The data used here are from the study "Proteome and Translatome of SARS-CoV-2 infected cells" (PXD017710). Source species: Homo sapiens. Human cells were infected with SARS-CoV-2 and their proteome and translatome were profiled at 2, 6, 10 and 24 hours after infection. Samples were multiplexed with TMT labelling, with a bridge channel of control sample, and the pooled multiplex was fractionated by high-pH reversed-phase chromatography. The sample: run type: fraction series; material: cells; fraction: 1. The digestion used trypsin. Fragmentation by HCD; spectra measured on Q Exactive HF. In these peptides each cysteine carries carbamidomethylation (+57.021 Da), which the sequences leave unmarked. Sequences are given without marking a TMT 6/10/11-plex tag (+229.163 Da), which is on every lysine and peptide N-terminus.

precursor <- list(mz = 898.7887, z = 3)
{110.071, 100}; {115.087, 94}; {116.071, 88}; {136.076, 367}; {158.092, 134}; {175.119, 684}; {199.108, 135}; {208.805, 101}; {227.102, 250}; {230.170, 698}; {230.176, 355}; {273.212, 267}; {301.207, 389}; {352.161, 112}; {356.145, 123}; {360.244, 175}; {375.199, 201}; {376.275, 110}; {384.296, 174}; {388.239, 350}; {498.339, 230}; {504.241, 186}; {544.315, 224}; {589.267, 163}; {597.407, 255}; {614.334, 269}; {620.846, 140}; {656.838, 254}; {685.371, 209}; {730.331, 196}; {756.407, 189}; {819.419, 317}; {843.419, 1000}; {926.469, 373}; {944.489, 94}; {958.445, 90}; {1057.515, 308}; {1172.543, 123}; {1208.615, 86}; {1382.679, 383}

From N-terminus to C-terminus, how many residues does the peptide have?
23 amino acid residues.

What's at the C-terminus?
It is arginine (R).

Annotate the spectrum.
175.119 (y1) | 375.199 (y3) | 504.241 (y4) | 730.331 (y6) | 843.419 (y7) | 958.445 (y8) | 1057.515 (y9) | 1172.543 (y10) | 1382.679 (y12) | 301.207 (b1) | 388.239 (b2) | 614.334 (b4) | 685.371 (b5) | 756.407 (b6) | 944.489 (b8) | 656.838 (b11 2+) | 819.419 (b14 2+) | 926.469 (b16 2+) | 158.092 (y1-NH3) | 273.212 (a1) | 360.244 (a2) | 199.108 (internal-TP) | 227.102 (internal-PE) | 356.145 (internal-PEE) | 230.170 (intact tag)

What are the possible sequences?
* ASPEAASTPRDPIDVDLPEEAER [0.99]

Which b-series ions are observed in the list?
b1, b2, b4, b5, b6, b8, b11, b14 and b16.

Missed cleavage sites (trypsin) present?
n = 1; after R10.

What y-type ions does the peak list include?
y1, y3, y4, y6, y7, y8, y9, y10 and y12.